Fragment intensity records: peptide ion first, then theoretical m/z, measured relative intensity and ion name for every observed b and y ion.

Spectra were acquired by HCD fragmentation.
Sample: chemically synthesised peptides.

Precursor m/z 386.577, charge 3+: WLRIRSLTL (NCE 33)
```text
132.10:100% (y1)
233.15:15% (y2)
363.23:56% (b5++)
406.75:56% (b6++)
429.78:53% (y7++)
463.29:27% (b7++)
486.32:87% (y8++)
513.81:46% (b8++)
589.37:6% (y5)
```

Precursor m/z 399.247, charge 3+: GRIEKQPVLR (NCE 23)
```text
175.12:4% (y1)
214.13:1% (b2)
242.67:23% (y4++)
288.20:5% (y2)
292.68:2% (b5++)
306.70:2% (y5++)
327.21:1% (b3)
356.71:35% (b6++)
387.27:5% (y3)
405.24:2% (b7++)
454.77:1% (b8++)
456.26:13% (b4)
484.32:100% (y4)
584.35:47% (b5)
612.38:3% (y5)
712.41:10% (b6)
```

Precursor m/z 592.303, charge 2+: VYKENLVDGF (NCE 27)
```text
166.09:100% (y1)
223.11:75% (y2)
263.14:19% (b2)
338.13:43% (y3)
374.21:4% (b6++)
391.23:5% (b3)
423.74:2% (b7++)
437.20:12% (y4)
481.25:9% (b8++)
509.76:5% (b9++)
520.28:12% (b4)
550.29:5% (y5)
634.32:12% (b5)
664.33:2% (y6)
747.40:64% (b6)
846.47:66% (b7)
921.47:76% (y8)
961.50:48% (b8)
1018.52:15% (b9)
1084.53:36% (y9)
```

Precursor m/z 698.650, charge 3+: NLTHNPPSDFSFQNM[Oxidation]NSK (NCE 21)
```text
147.11:12% (y1)
228.13:19% (b2)
234.14:12% (y2)
348.19:12% (y3)
369.17:25% (y6++)
431.21:6% (b8++)
442.70:50% (y7++)
486.22:38% (y8++)
488.73:44% (b9++)
495.22:19% (y4)
559.75:19% (y9++)
562.26:38% (b10++)
580.28:31% (b5)
605.78:69% (b11++)
609.27:88% (y5)
677.34:31% (b6)
679.31:19% (b12++)
709.31:6% (y12++)
737.32:100% (y6)
743.34:31% (b13++)
757.83:19% (y13++)
800.36:12% (b14++)
861.42:6% (b8)
873.88:12% (b15++)
884.39:69% (y7)
930.90:6% (b16++)
933.91:25% (y16++)
971.43:56% (y8)
974.42:12% (b17++)
976.45:44% (b9)
1118.49:12% (y9)
1123.52:25% (b10)
1210.55:25% (b11)
1357.62:6% (b12)
```

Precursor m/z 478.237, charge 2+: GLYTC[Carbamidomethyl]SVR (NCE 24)
```text
171.11:29% (b2)
175.12:6% (y1)
261.13:1% (y4++)
274.19:3% (y2)
311.65:5% (y5++)
334.18:12% (b3)
361.22:12% (y3)
393.18:75% (y6++)
435.22:5% (b4)
449.73:2% (y7++)
521.25:53% (y4)
622.30:95% (y5)
785.36:100% (y6)
```

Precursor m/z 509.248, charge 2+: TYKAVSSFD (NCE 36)
```text
134.04:100% (y1)
265.12:20% (b2)
281.11:83% (y2)
368.15:5% (y3)
393.21:14% (b3)
464.25:45% (b4)
554.25:3% (y5)
563.32:28% (b5)
650.35:11% (b6)
737.38:36% (b7)
753.38:28% (y7)
```

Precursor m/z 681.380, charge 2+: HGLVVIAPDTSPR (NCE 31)
```text
175.12:2% (y1)
195.09:100% (b2)
272.17:6% (y2)
308.17:94% (b3)
359.20:4% (y3)
407.24:96% (b4)
460.25:63% (y4)
506.31:63% (b5)
619.39:29% (b6)
672.33:61% (y6)
690.43:25% (b7)
743.37:69% (y7)
856.45:82% (y8)
902.51:6% (b9)
955.52:92% (y9)
1054.59:63% (y10)
1167.67:35% (y11)
1224.69:43% (y12)
```

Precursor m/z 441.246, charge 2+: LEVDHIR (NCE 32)
```text
175.12:17% (y1)
243.13:42% (b2)
270.65:5% (y4++)
288.20:11% (y2)
320.18:17% (y5++)
384.70:8% (y6++)
425.26:65% (y3)
540.29:49% (y4)
594.29:4% (b5)
639.36:100% (y5)
768.40:60% (y6)
```

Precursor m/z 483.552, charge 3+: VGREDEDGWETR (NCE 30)
```text
157.10:2% (b2)
175.12:13% (y1)
276.17:56% (y2)
279.14:5% (b5++)
296.15:7% (y4++)
313.20:2% (b3)
343.66:4% (b6++)
401.17:12% (b7++)
405.21:100% (y3)
429.68:2% (b8++)
442.24:3% (b4)
522.72:4% (b9++)
557.27:22% (b5)
587.24:12% (b10++)
591.29:30% (y4)
637.77:1% (b11++)
646.78:2% (y10++)
648.31:44% (y5)
675.29:41% (y11++)
686.31:17% (b6)
763.34:17% (y6)
801.34:20% (b7)
858.36:45% (b8)
892.38:2% (y7)
1044.44:4% (b9)
```

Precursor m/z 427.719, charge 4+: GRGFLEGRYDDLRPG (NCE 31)
```text
173.09:18% (y2)
214.13:4% (b2)
271.15:9% (b3)
329.19:11% (y3)
418.22:66% (b4)
442.28:60% (y4)
496.25:1% (y8++)
524.76:73% (y9++)
531.30:21% (b5)
557.30:10% (y5)
589.28:100% (y10++)
633.80:7% (b11++)
645.83:8% (y11++)
672.33:3% (y6)
835.39:5% (y7)
```